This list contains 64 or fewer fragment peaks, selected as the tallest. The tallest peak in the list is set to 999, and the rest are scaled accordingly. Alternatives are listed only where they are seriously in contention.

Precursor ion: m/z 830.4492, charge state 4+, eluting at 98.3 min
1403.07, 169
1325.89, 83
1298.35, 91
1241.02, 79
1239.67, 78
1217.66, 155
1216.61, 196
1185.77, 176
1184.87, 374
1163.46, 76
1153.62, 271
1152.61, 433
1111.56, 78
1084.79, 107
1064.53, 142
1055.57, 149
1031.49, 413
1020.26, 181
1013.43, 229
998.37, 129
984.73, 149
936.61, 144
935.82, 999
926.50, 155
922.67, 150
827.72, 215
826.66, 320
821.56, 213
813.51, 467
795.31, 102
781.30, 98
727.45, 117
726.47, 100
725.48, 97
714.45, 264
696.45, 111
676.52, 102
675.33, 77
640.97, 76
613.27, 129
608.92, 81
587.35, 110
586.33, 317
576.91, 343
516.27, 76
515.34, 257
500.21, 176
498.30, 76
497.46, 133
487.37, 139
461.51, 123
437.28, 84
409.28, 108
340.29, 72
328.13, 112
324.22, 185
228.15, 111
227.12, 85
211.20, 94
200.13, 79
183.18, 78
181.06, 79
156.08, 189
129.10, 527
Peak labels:
156.08: y1 +H
328.13: y3 +GD
500.21: y5 +GD
613.27: y6 +L
726.47: y7 +L
813.51: y8 +S
926.50: y9 +L
1055.57: y10 +E
1152.61: y11 +P
576.91: y11^2+
640.97: y12^2+ +K
676.52: y13^2+ +A
1184.87: y21^2+
1241.02: y22^2+ +L
1403.07: y25^2+ +PLL
935.82: y25^3+
1031.49: y28^3+ +SSL
1064.53: y29^3+ +V
228.15: b2 +KV
515.34: b5 +SSL
725.48: b7 +PL
984.73: b17^2+
1020.26: b18^2+ +A
795.31: y8-18
211.20: b2-17
821.56: b8-17
200.13: a2
487.37: a5
516.27: b5 iso1
1153.62: y11 iso1
First choice: KVSSLPLLLPYWRDVAEAKPELSLLGDGDH [secure, 99%]
Modified residues: none; Chemical formula: C152H240N38O45; Monoisotopic mass: 3317.7660 Da; Mass error: +0.5 ppm; Matched intensity: 56%; Bond coverage: 17 of 29; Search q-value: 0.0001; Precursor neutral mass: 3317.768 Da

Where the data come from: Sample source (organism): Homo sapiens. Conditions of this sample: strain: HEK293T; material: cells; extract: GFP-Trap immunoprecipitate, on-bead tryptic digest. Proteins were cut into peptides with trypsin. For these measurements the instrument was Orbitrap Fusion and fragmentation was done by HCD. Fragment tolerance: 0.5 m/z.